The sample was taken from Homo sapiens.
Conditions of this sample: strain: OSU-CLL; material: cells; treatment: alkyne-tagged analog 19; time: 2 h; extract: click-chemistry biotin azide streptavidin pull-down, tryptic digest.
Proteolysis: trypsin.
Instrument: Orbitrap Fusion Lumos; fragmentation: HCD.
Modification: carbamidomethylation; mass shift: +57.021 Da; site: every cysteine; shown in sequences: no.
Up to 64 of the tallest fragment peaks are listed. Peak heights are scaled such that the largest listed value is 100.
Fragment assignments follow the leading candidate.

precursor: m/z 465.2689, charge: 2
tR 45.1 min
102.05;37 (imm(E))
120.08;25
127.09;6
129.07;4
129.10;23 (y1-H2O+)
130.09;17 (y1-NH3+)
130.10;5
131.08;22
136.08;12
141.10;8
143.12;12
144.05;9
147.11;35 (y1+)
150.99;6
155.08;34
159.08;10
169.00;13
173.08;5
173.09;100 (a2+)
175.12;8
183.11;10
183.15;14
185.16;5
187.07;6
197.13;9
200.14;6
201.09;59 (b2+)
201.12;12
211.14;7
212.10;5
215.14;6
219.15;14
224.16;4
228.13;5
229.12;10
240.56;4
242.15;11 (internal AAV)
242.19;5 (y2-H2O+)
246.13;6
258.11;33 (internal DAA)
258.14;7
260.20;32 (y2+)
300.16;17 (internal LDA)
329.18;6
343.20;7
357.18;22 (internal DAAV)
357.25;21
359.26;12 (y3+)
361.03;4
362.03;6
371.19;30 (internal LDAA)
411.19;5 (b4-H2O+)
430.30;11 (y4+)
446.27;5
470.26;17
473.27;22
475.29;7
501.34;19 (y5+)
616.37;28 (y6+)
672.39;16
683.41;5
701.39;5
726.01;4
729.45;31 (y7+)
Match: AELDAAVLK
Reliability: firm
Mods: none
Formula: C41H72N10O14
Theoretical neutral mass: 928.5229 Da
Precursor mass error: +0.3 ppm
Explained intensity: 55%
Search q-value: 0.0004
Organism: Homo sapiens
Precursor neutral mass: 928.523 Da